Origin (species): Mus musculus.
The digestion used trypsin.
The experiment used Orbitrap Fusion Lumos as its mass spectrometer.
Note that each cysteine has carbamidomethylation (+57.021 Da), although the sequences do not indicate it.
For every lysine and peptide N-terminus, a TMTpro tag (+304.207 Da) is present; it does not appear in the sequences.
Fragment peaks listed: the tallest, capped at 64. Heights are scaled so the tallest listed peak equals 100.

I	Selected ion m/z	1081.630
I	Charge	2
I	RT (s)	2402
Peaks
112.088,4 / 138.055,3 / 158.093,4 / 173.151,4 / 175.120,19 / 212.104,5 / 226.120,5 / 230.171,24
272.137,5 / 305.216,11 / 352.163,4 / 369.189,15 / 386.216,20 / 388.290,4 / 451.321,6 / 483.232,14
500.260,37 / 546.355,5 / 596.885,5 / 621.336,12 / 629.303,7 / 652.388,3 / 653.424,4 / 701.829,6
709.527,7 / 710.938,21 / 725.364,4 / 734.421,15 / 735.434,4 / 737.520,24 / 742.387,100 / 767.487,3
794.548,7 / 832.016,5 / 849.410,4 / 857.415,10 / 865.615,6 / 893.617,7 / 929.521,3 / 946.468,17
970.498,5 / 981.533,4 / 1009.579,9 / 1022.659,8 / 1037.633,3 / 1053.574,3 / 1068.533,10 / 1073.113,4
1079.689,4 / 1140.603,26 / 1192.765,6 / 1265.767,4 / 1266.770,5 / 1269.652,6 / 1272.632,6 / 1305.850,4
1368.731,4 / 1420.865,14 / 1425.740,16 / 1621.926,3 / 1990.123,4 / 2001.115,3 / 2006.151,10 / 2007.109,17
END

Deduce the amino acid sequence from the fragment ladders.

Precursor m/z 1081.630, charge 2+, neutral mass 2161.245 Da.

Start at 19.018 (water plus a proton) and follow the y series from the C-terminus:
y1 175.120: +156.102 = R
y3 386.216: +211.096 = perhaps N + P (order unknown)
y4 500.260: +114.044 = N
y5 629.303: +129.043 = E
y6 742.387: +113.084 = L/I
y7 857.415: +115.028 = D
y8 970.498: +113.083 = L/I
y10 1140.603: +170.105 = perhaps A + V, or G + L/I (order unknown)
y11 1269.652: +129.049 = E
y12 1368.731: +99.079 = V
y13 1425.740: +57.009 = G
Final y -> MH+: 736.51 = K(+304.21) with the terminal +304.21

The b ladder begins at 1.007 (a proton) and is read from the N-terminus:
b1 737.520: +736.513 = K(+304.21) with the terminal +304.21
b2 794.548: +57.028 = G
b3 893.617: +99.069 = V
b4 1022.659: +129.042 = E
b5 1079.689: +57.030 = G
b6 1192.765: +113.076 = L/I
b7 1305.850: +113.085 = L/I
b8 1420.865: +115.015 = D

Putting the steps together: KGVEGLLDLEN[211.096 Da]R. This is not a full sequence. I and L are not distinguished.

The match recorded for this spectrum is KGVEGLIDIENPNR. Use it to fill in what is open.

PN accounts for the 211.096 gap (calc. 211.096).
Its calculated mass is 2161.235 Da, and the precursor gives 2161.245.

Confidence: high
Interpreted peaks: imm R-NH3 at 112.088; y1-NH3+ at 158.093; y1+ at 175.120; int. NP at 212.104; y2-NH3+ at 272.137; intact tag at 305.216; y3-NH3+ at 369.189; y3+ at 386.216; y4-NH3+ at 483.232; y4+ at 500.260; y5+ at 629.303; b7++ at 653.424; a1+ at 709.527; b8++ at 710.938; y6-NH3+ at 725.364; b1+ at 737.520; y6+ at 742.387; b9++ at 767.487; b2+ at 794.548; b10++ at 832.016; y7+ at 857.415; a3+ at 865.615; b3+ at 893.617; y8+ at 970.498; b4+ at 1022.659; prec-NH3++ at 1073.113; b5+ at 1079.689; y10+ at 1140.603; b6+ at 1192.765; y11+ at 1269.652; b7+ at 1305.850; y12+ at 1368.731; b8+ at 1420.865; y13+ at 1425.740